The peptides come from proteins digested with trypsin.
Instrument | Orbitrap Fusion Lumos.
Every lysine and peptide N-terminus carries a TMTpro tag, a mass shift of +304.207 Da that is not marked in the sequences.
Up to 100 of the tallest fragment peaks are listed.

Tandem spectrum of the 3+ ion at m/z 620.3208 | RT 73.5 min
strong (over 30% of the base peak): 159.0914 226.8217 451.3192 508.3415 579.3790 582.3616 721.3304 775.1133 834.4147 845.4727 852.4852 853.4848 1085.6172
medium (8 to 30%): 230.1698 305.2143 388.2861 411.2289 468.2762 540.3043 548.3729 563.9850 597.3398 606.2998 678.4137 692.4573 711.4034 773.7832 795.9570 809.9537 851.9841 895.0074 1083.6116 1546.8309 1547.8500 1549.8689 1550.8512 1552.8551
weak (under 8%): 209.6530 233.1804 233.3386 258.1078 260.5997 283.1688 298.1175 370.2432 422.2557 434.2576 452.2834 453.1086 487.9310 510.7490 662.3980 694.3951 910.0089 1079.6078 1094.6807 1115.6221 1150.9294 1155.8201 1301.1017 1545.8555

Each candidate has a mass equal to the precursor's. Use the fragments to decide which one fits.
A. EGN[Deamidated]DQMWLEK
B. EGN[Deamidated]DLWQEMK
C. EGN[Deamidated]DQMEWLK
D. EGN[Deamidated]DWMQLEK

B, that is, EGN[Deamidated]DLWQEMK. b and y ion matches: 4 for A, 7 for B, 4 for C and 4 for D.

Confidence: fairly confident
Identified fragments: imm W 159.0914; y2-NH3++ 283.1688; tag ion 305.2143; y4-H2O++ 411.2289; b1 434.2576; y1 451.3192; y2 582.3616; b3 606.2998; y3 711.4034; b4 721.3304; b5 834.4147